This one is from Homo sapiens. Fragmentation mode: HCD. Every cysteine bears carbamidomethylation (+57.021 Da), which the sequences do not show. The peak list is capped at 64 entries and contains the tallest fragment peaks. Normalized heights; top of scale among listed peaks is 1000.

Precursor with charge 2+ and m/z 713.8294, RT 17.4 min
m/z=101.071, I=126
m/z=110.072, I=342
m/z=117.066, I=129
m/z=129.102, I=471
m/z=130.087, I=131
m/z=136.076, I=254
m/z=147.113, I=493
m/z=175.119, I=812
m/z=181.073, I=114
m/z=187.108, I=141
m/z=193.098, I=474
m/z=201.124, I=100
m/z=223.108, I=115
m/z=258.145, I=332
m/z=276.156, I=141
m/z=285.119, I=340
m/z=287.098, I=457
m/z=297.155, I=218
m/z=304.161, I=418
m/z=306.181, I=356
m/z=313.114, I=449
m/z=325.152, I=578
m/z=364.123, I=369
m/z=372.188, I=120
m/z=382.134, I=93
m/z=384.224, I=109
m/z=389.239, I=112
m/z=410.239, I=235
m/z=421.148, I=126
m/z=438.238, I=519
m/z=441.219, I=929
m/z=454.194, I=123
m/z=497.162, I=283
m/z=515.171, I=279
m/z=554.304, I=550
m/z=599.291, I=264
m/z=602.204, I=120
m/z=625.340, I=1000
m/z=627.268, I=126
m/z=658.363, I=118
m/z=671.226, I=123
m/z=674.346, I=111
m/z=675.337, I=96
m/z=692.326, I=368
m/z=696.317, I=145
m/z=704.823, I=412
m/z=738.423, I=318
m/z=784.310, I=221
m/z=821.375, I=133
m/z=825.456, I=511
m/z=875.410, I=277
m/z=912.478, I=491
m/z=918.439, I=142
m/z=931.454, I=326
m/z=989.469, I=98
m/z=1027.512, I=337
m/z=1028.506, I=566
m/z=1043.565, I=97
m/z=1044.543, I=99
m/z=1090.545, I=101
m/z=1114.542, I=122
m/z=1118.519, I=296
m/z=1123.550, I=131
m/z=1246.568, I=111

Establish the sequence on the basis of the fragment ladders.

The precursor is at m/z 713.8294, its charge is 2+, and its neutral mass is 1425.644 Da.

y series read C-terminus first; origin at water plus a proton (19.018):
y1 175.119: +156.101 = R
y2 304.161: +129.042 = E
y3 441.219: +137.058 = H
y4 554.304: +113.085 = L/I
y5 625.340: +71.036 = A
y6 738.423: +113.083 = L/I
y7 825.456: +87.033 = S
y8 912.478: +87.022 = S
y9 1027.512: +115.034 = D
y10 1114.542: +87.030 = S
Beyond the last y ion, up to the whole peptide (MH+): 312.11 = unidentified residues

Take a proton (1.007) as the start and read the b series from the N-terminus:
b 313.114: +312.107 = unidentified residues
b 515.171: +202.057 = a mass that would fit D + S
b 602.204: +87.033 = S

The steps fix [312.107]SDSSLALHER, where a mass stands for residues that they leave open. Read L as L or I.

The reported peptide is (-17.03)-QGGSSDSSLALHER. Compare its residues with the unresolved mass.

312.107 = (-17.03)-QGGS (calculated 312.107)
Total: 1425.648 Da calculated, 1425.644 Da from the precursor.

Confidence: 0.99
Assignments: 175.12 is y1+, 304.16 is y2+, 441.22 is y3+, 554.30 is y4+, 625.34 is y5+, 738.42 is y6+, 825.46 is y7+, 912.48 is y8+, 1027.51 is y9+, 1114.54 is y10+, 313.11 is b4+, 515.17 is b6+, 602.20 is b7+, 382.13 is b5-H2O+, 497.16 is b6-H2O+, 671.23 is b8-H2O+, 784.31 is b9-H2O+, 285.12 is a4+, 704.82 is precursor-H2O++, 201.12 is int SL, 101.07 is Q immonium, 110.07 is H immonium